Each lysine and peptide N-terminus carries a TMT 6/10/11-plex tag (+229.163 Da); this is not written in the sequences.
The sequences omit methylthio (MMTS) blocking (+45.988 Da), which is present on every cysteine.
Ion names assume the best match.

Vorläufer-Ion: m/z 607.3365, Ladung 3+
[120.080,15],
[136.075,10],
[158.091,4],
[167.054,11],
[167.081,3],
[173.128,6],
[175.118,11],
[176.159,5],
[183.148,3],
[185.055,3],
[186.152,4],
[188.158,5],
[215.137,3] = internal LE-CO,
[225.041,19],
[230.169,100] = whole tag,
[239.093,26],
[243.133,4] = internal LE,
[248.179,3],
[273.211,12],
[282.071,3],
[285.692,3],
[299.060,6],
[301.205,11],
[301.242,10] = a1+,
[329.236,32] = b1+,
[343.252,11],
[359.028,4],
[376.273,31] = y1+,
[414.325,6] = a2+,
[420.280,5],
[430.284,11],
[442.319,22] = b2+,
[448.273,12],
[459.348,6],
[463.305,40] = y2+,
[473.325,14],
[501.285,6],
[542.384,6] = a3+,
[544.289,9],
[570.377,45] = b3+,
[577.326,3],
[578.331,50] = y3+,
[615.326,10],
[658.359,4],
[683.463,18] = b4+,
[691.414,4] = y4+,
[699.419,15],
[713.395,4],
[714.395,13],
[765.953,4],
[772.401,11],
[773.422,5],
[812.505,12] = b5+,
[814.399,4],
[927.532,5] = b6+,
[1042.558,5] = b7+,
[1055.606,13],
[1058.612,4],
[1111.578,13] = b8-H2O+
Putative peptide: VLQLEDDSLDSK (prob. 99%)
Modified residues: only the fixed ones; Calculated mass: 1818.9981 Da; Mass error: -5.7 ppm; Bond coverage: 11 of 11; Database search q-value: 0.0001; Measured neutral mass: 1818.988 Da; Stretches of unproven order: none

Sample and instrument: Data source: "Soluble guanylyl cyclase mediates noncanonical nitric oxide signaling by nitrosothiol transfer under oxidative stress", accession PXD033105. Species listed for the study: Mus musculus and Rattus norvegicus. Enzyme used for proteolysis: trypsin. The peptides were measured on Q Exactive HF.